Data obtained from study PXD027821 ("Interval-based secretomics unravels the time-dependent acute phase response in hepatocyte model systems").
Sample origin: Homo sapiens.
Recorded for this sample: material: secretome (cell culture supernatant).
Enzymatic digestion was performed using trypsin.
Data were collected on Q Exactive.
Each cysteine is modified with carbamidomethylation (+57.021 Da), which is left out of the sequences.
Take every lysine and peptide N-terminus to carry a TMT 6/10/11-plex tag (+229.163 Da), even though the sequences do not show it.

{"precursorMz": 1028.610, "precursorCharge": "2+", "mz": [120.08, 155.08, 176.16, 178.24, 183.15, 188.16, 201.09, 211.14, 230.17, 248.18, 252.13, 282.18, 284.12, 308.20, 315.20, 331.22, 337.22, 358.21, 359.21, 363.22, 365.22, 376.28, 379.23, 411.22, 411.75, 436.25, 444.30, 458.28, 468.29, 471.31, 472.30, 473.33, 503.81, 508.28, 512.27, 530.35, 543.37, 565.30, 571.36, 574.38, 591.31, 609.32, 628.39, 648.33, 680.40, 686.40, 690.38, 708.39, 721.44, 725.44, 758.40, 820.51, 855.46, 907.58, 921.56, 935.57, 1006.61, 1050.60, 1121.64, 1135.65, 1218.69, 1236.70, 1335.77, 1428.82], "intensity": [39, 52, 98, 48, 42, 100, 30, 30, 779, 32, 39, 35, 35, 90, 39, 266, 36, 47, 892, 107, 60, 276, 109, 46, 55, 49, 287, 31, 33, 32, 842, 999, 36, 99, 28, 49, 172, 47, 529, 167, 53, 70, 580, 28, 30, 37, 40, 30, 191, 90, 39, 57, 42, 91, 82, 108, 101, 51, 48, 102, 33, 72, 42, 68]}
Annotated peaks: 376.28: y1, 473.33: y2, 574.38: y3, 721.44: y4, 820.51: y5, 921.56: y6, 1050.60: y7, 1121.64: y8, 1428.82: y11, 359.21: b1, 472.30: b2, 571.36: b3, 628.39: b4, 725.44: b5, 935.57: b7, 1006.61: b8, 1135.65: b9, 1236.70: b10, 1335.77: b11, 1218.69: b10-H2O, 331.22: a1, 444.30: a2, 543.37: a3, 907.58: a7, 201.09: internal AE, 211.14: internal PL, 252.13: internal GPP, 282.18: internal PLA, 308.20: internal PPL, 365.22: internal GPPL, 379.23: internal PPLA, 411.22: internal PLAE, 508.28: internal PPLAE, 512.27: internal PLAET, 609.32: internal PPLAET, 230.17: intact tag
Rank 1: ELVGPPLAETVFTPK
Assignment confidence: very strong
Lower-ranked matches: none found
Modifications: only the fixed ones; Calculated mass: 2055.2022 Da; Matched intensity: 85%; Source protein: E3 SUMO-protein ligase RanBP2 (RANBP2, P49792); Residues: 1384-1398; Protein's organism: Homo sapiens; Observed mass: 2055.205 Da; Order not shown by the fragments: P6-L7